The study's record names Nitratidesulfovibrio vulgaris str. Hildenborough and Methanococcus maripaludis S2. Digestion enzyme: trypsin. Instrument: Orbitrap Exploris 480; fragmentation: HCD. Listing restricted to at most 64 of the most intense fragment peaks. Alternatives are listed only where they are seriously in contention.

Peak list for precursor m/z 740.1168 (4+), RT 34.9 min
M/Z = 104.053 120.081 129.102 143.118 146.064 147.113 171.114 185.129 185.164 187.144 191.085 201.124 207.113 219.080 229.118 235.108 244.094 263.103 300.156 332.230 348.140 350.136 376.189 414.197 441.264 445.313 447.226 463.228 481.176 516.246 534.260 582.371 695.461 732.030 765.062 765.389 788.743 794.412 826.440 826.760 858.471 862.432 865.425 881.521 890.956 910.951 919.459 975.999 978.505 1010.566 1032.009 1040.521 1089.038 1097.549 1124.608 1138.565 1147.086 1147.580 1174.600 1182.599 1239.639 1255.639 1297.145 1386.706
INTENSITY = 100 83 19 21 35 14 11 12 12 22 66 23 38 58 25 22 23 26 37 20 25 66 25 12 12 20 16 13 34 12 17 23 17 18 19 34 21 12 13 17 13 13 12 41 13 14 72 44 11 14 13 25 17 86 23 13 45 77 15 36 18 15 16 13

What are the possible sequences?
{"MSFDLAVNELGGHSLMMNEGEIHLGKK": "very high"}

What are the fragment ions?
y1 +K (147.113), y3 +GK (332.230), y4 +L (445.313), y5 +H (582.371), y6 +I (695.461), y8 +GE (881.521), y8 2+ (441.264), y9 +E (1010.566), y10 +N (1124.608), y11 +M (1255.639), y12 +M (1386.706), y15 2+ +HSL (862.432), y16 2+ +G (890.956), y17 2+ +G (919.459), y18 2+ +L (975.999), y19 2+ +E (1040.521), y20 2+ +N (1097.549), y20 3+ (732.030), y21 2+ +V (1147.086), y21 3+ (765.062), y22 2+ +A (1182.599), y22 3+ (788.743), y23 3+ +L (826.440), b2 +MS (219.080), b4 +FD (481.176), y1-H2O (129.102), y17-NH3 2+ (910.951), y19-NH3 2+ (1032.009), y20-NH3 2+ (1089.038), y21-NH3 2+ (1138.565), b3-H2O (348.140), a2 (191.085), AV-CO internal (143.118), AV internal (171.114), LA internal (185.129), SL internal (201.124), SF-CO internal (207.113), DL internal (229.118), SF internal (235.108), NE internal (244.094), FD internal (263.103), DLA internal (300.156), SFD internal (350.136), FDL internal (376.189), AVNE internal (414.197), FDLA internal (447.226), Imm-M (104.053), Imm-F (120.081), y21 2+ iso1 (1147.580)

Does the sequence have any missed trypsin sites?
1, C-terminal to K26.